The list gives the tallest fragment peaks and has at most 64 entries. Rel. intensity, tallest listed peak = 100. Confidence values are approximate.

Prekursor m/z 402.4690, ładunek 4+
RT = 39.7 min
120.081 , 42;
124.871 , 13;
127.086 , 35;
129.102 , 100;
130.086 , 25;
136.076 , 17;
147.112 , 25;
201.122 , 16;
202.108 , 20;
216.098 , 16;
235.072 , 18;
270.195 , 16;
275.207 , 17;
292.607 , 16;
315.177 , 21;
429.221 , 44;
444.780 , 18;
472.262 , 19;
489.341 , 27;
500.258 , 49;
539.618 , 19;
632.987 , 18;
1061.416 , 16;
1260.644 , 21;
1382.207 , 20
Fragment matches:
147.112  y1
275.207  y2
489.341  y4
315.177  b2
429.221  b3
500.258  b4
129.102  y1-18
130.086  y1-17
472.262  a4
120.081  immonium F
Top candidate: [+57.0215]-RTNAENEFVTIKK, probability 0.75

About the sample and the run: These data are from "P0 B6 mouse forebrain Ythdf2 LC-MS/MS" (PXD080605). The material is from Mus musculus. Sample details: strain: C57BL/6; material: forebrain; time: postnatal day 0; genotype: Mettl14 conditional knockout (Nestin-Cre); treatment: IgG control pull-down; extract: co-immunoprecipitation, in-gel digest. Peptides were generated by digestion with trypsin. Instrument and fragmentation method: Q Exactive Plus, HCD.